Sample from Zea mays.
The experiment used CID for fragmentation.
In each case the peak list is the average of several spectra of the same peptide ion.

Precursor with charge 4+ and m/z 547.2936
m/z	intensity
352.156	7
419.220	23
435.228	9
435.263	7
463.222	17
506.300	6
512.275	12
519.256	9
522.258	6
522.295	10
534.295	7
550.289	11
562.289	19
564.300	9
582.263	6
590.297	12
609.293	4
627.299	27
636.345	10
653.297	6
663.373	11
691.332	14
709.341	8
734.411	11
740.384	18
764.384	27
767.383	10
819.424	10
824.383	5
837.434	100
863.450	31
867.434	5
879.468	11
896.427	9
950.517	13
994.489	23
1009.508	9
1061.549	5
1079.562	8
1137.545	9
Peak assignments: 837.434 y7, 863.450 b8, 627.299 y5, 419.220 y7(2+), 994.489 b9, 562.289 internal PIDHV, 740.384 y6, 463.222 internal PIDH, 691.332 internal PIDHVE, 950.517 y8, 512.275 y4, 550.289 b5, 734.411 b7, 663.373 b6, 522.295 a5, 819.424 y7-H2O, 1079.562 y9, 352.156 internal DHV, 435.263 internal IAHI, 1061.549 y9-H2O, 609.293 y5-H2O
Candidate: VEIAHIAEMIELPIDHVEK (almost certain, 99%)
Modified residues: none
Formula: C98H160N24O30S
Monoisotopic mass: 2185.1453 Da
Backbone bonds with an ion: 11 of 18